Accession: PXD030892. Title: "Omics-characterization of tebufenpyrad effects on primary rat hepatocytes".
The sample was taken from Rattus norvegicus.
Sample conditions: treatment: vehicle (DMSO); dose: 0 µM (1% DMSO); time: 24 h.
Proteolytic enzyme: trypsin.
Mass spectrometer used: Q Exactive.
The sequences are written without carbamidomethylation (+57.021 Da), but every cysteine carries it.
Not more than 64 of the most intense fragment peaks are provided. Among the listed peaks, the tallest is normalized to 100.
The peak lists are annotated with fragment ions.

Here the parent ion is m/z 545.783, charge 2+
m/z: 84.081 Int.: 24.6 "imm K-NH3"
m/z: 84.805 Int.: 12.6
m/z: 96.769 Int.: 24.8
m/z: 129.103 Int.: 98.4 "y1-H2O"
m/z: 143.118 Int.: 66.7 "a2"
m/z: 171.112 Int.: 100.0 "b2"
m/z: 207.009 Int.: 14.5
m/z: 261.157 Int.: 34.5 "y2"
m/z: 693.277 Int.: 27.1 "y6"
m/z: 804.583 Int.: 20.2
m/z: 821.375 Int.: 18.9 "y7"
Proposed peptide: AVVKMEGDNK
Certainty: good, 90%
Next best: nothing close
Formula: C45H79N13O16S; Monoisotopic mass: 1089.5488 Da; Explained intensity: 84%; Backbone bonds with an ion: 4 of 9; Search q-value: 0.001; Species: Rattus norvegicus